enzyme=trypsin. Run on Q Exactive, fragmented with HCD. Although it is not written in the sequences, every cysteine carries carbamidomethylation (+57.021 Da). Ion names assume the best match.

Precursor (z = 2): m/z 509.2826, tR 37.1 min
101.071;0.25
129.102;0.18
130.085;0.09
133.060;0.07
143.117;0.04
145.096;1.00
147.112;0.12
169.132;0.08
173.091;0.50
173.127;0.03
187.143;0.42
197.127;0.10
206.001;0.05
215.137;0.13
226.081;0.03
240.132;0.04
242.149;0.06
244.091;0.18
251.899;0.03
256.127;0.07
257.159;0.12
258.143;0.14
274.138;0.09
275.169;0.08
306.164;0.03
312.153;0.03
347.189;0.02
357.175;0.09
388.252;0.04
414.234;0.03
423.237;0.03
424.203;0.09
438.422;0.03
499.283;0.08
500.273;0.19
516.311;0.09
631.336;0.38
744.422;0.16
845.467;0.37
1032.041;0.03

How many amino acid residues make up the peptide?
10 residues.

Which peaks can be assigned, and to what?
129.102 is y1-H2O, 130.085 is y1-NH3, 145.096 is a2, 147.112 is y1, 173.091 is b2, 256.127 is b3-H2O, 258.143 is y2-H2O, 274.138 is b3, 347.189 is y3, 414.234 is y8-H2O(2+), 423.237 is y8(2+), 499.283 is b5, 500.273 is prec-H2O(2+), 744.422 is y7, 845.467 is y8

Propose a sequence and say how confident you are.
TATPKTAAEK (0.99)

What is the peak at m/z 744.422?
mz=744.422; ion=y7; description=the last 7 residues (PKTAAEK), charge 1+